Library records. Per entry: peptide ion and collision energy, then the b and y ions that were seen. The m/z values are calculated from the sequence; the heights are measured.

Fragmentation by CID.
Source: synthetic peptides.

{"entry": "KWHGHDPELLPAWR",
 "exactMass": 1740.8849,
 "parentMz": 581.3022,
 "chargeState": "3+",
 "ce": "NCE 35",
 "masses": [175.119,181.103,255.135,265.148,315.182,321.690,323.664,361.198,378.232,381.178,429.704,432.235,442.753,452.240,491.279,494.225,509.262,529.288,548.793,550.767,607.309,617.322,642.372,645.833,646.321,655.836,691.354,714.363,755.456,761.348,784.394,807.402,858.401,884.499,981.552,987.443,1096.579,1100.527,1213.611,1233.637,1290.659,1427.718],
 "heights": [1,1,1,10,2,2,2,2,1,21,1,4,1,4,100,16,1,86,4,21,45,2,20,5,7,1,1,13,19,53,2,25,1,2,16,2,1,2,3,1,1,1],
 "ion": ["y1","y2²⁺","b4²⁺","y4²⁺","b2","y5²⁺","b5²⁺","y2","y6²⁺","b6²⁺","b7²⁺","y3","y7²⁺","b3","y8²⁺","b8²⁺","b4","y4","y9²⁺","b9²⁺","b10²⁺","y10²⁺","y5","y11²⁺","b5","b11²⁺","b12²⁺","y12²⁺","y6","b6","b13²⁺","y13²⁺","b7","y7","y8","b8","y9","b9","b10","y10","y11","y12"]}

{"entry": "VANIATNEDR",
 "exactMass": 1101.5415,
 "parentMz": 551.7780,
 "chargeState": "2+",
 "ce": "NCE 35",
 "masses": [290.146,317.643,398.240,419.188,469.277,533.231,570.325,634.279,684.367,705.316,813.410,818.400,928.437,932.443,1003.480],
 "heights": [6,1,33,5,19,17,5,66,1,100,2,18,2,21,3],
 "ion": ["y2","y5²⁺","b4","y3","b5","y4","b6","y5","b7","y6","b8","y7","b9","y8","y9"]}

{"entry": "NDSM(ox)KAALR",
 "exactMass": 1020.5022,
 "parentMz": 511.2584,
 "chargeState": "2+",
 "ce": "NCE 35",
 "masses": [175.119,230.077,279.690,288.203,296.623,317.109,332.142,353.207,359.240,396.723,424.203,430.277,454.237,464.145,558.372,592.240,663.277,705.408,734.314,792.440,847.398,907.467],
 "heights": [10,12,1,11,1,4,1,4,29,100,2,45,28,7,24,4,6,12,6,16,9,1],
 "ion": ["y1","b2","y5²⁺","y2","b5²⁺","b3","b6²⁺","y6²⁺","y3","y7²⁺","b8²⁺","y4","y8²⁺","b4","y5","b5","b6","y6","b7","y7","b8","y8"]}

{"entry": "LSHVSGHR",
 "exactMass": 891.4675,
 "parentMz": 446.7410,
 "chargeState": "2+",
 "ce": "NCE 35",
 "masses": [175.119,201.123,219.129,278.154,291.156,312.178,338.182,346.683,369.199,437.251,456.231,524.283,555.300,581.304,692.359,718.363,779.391],
 "heights": [13,2,2,2,1,1,11,56,7,100,22,3,19,1,4,11,2],
 "ion": ["y1","b2","b4²⁺","y5²⁺","b6²⁺","y2","b3","y6²⁺","y3","b4","y4","b5","y5","b6","y6","b7","y7"]}

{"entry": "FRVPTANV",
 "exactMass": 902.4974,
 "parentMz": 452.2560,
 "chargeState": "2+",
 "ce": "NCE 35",
 "masses": [232.129,250.653,301.176,303.166,304.177,336.695,378.722,393.716,403.245,404.214,500.298,501.267,600.335,601.346,672.383,756.436,786.426],
 "heights": [29,1,1,7,18,3,1,100,35,9,4,31,20,22,58,1,48],
 "ion": ["y2","b4²⁺","b5²⁺","y3","b2","b6²⁺","y7²⁺","b7²⁺","b3","y4","b4","y5","y6","b5","b6","y7","b7"]}

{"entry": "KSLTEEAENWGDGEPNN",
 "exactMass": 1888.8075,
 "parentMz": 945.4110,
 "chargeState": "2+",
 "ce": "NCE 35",
 "masses": [329.218,344.156,430.266,473.199,530.221,559.309,623.291,645.247,680.804,688.351,702.269,709.315,759.388,773.836,822.363,879.384,888.348,888.431,1002.391,1002.474,1131.434,1188.553,1202.471,1245.575,1331.513,1360.602,1417.623,1460.556,1546.666,1561.604,1643.718,1674.688,1757.761,1761.720],
 "heights": [1,54,1,1,3,5,1,2,1,9,28,1,12,4,3,19,46,46,34,34,6,41,6,7,4,14,3,2,100,1,1,1,1,1],
 "ion": ["b3","y3","b4","y4","y5","b5","b11²⁺","y6","b12²⁺","b6","y7","b13²⁺","b7","b14²⁺","b15²⁺","b16²⁺","y8","b8","y9","b9","y10","b10","y11","b11","y12","b12","b13","y13","b14","y14","b15","y15","b16","y16"]}

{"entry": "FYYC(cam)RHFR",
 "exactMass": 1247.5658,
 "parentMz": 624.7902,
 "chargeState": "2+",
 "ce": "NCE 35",
 "masses": [175.119,308.177,311.139,322.187,388.193,459.246,464.200,469.724,474.202,537.734,551.256,615.347,634.233,775.378,790.334,927.393,938.441,1074.461,1101.505],
 "heights": [3,1,14,15,3,40,7,15,4,6,10,100,3,4,25,21,2,34,3],
 "ion": ["y1","y4²⁺","b2","y2","y5²⁺","y3","b6²⁺","y6²⁺","b3","b7²⁺","y7²⁺","y4","b4","y5","b5","b6","y6","b7","y7"]}

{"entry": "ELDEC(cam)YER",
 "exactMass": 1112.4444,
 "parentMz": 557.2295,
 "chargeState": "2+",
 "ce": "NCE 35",
 "masses": [175.119,243.134,304.162,314.131,358.161,436.166,467.225,487.203,492.708,627.255,647.234,756.298,810.297,871.325,939.340,984.409],
 "heights": [22,9,49,6,42,33,64,14,5,100,3,62,4,39,5,7],
 "ion": ["y1","b2","y2","y4²⁺","b3","y6²⁺","y3","b4","y7²⁺","y4","b5","y5","b6","y6","b7","y7"]}

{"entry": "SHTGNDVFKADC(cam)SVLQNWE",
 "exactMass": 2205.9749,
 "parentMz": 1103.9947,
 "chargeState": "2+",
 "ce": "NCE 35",
 "masses": [326.146,334.140,383.167,448.183,497.210,529.257,576.241,612.237,675.311,689.325,710.302,711.306,759.836,788.394,798.380,816.378,855.893,858.374,875.426,880.407,941.425,986.469,991.949,1035.456,1057.506,1060.479,1150.483,1172.533,1221.521,1332.564,1349.615,1419.596,1496.684,1518.664,1595.752,1631.748,1710.779,1759.807,1824.822,1873.850,1881.844,1982.891],
 "heights": [3,3,3,18,6,2,26,32,3,33,4,37,7,8,5,21,2,64,14,68,4,54,14,36,28,14,10,91,15,31,45,13,25,100,28,71,4,36,3,1,18,13],
 "ion": ["b3","y2","b4","y3","b5","b10²⁺","y4","b6","y11²⁺","y5","b13²⁺","b7","b14²⁺","y6","y13²⁺","b15²⁺","y14²⁺","b8","y7","b16²⁺","y16²⁺","b9","y17²⁺","y8","b10","y18²⁺","y9","b11","y10","b12","y11","b13","y12","b14","y13","b15","y14","b16","y15","b17","y16","y17"]}

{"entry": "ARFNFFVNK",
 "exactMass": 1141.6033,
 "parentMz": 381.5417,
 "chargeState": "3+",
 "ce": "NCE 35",
 "masses": [131.081,147.113,180.616,188.111,228.146,245.132,254.150,261.156,318.666,327.684,360.224,384.706,392.200,441.735,458.240,489.257,498.756,507.293,536.290,636.325,654.361,768.404,783.394,882.462],
 "heights": [1,3,3,1,3,3,26,11,45,8,100,1,71,6,5,17,1,81,1,31,3,1,1,1],
 "ion": ["y2²⁺","y1","y3²⁺","b3²⁺","b2","b4²⁺","y4²⁺","y2","b5²⁺","y5²⁺","y3","y6²⁺","b6²⁺","b7²⁺","y7²⁺","b4","b8²⁺","y4","y8²⁺","b5","y5","y6","b6","b7"]}

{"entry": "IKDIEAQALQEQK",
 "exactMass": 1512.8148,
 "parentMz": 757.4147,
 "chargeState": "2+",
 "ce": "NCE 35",
 "masses": [242.186,275.171,357.213,404.214,435.240,458.248,470.297,532.273,555.811,579.312,599.340,620.333,645.357,670.377,684.362,700.873,716.394,798.436,844.452,869.473,915.489,982.557,1044.532,1110.615,1157.616,1239.658,1272.643,1367.717,1400.738],
 "heights": [9,8,18,9,1,1,11,28,2,1,24,2,32,23,5,50,56,25,34,25,93,45,88,32,39,29,100,15,1],
 "ion": ["b2","y2","b3","y3","b8²⁺","y8²⁺","b4","y4","b10²⁺","y10²⁺","b5","b11²⁺","y5","b6","b12²⁺","y12²⁺","y6","b7","y7","b8","y8","b9","y9","b10","y10","b11","y11","b12","y12"]}

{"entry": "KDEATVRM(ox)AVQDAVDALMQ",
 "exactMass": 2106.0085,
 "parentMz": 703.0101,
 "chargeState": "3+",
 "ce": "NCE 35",
 "masses": [244.129,273.132,278.117,373.172,391.201,444.209,462.238,474.234,509.753,545.257,559.287,577.265,623.316,644.325,676.333,680.830,716.348,732.353,747.371,765.883,781.887,800.426,832.411,858.915,862.398,867.929,915.457,932.451,947.461,980.977,989.964,990.456,1018.499,1089.525,1117.567,1160.562,1307.597,1360.653,1463.698,1562.766,1734.851],
 "heights": [1,1,1,2,1,1,1,1,1,1,1,1,1,2,1,3,1,1,1,2,1,1,1,4,1,21,21,4,1,100,4,2,1,1,1,1,1,1,1,1,1],
 "ion": ["b2","b5²⁺","y2","b3","y3","b4","y4","b8²⁺","b9²⁺","b5","b10²⁺","y5","b11²⁺","b6","y6","b12²⁺","b13²⁺","y13²⁺","y7","b14²⁺","y14²⁺","b7","y15²⁺","b16²⁺","y8","y16²⁺","b17²⁺","y17²⁺","b8","b18²⁺","y18²⁺","y9","b9","y10","b10","y11","y12","b12","y13","y14","y16"]}

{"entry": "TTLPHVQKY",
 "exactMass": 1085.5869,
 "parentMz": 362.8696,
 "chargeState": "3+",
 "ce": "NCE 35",
 "masses": [182.081,203.103,269.155,275.653,310.176,316.187,325.187,337.685,386.211,389.216,413.239,438.235,442.753,453.264,493.277,537.303,550.298,649.367,674.362,771.415,777.425],
 "heights": [3,13,3,2,1,1,1,14,29,1,1,1,100,2,41,3,1,1,1,2,1],
 "ion": ["y1","b2","y4²⁺","b5²⁺","y2","b3","b6²⁺","y5²⁺","y6²⁺","b7²⁺","b4","y3","y7²⁺","b8²⁺","y8²⁺","y4","b5","b6","y5","y6","b7"]}

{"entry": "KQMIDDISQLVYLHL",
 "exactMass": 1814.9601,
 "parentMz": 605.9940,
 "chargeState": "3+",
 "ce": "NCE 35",
 "masses": [251.146,257.161,269.161,273.158,322.692,366.173,379.234,382.245,388.201,422.715,443.263,466.231,486.779,501.285,530.261,543.321,545.308,586.803,616.312,636.337,644.377,658.348,714.890,717.869,731.339,757.461,774.411,780.411,842.940,844.423,844.440,885.519,931.455,972.551,1059.514,1085.635,1172.598,1271.666,1547.814],
 "heights": [4,1,11,1,1,1,6,14,3,5,13,12,18,8,31,9,100,59,5,84,91,2,4,27,12,42,33,3,85,62,62,7,9,4,12,1,2,1,1],
 "ion": ["b4²⁺","b2","y2","y4²⁺","y5²⁺","b6²⁺","y6²⁺","y3","b3","b7²⁺","y7²⁺","b8²⁺","y8²⁺","b4","b9²⁺","y9²⁺","y4","b10²⁺","b5","b11²⁺","y5","y11²⁺","y12²⁺","b12²⁺","b6","y6","b13²⁺","y13²⁺","b14²⁺","b7","y14²⁺","y7","b8","y8","b9","y9","b10","b11","b13"]}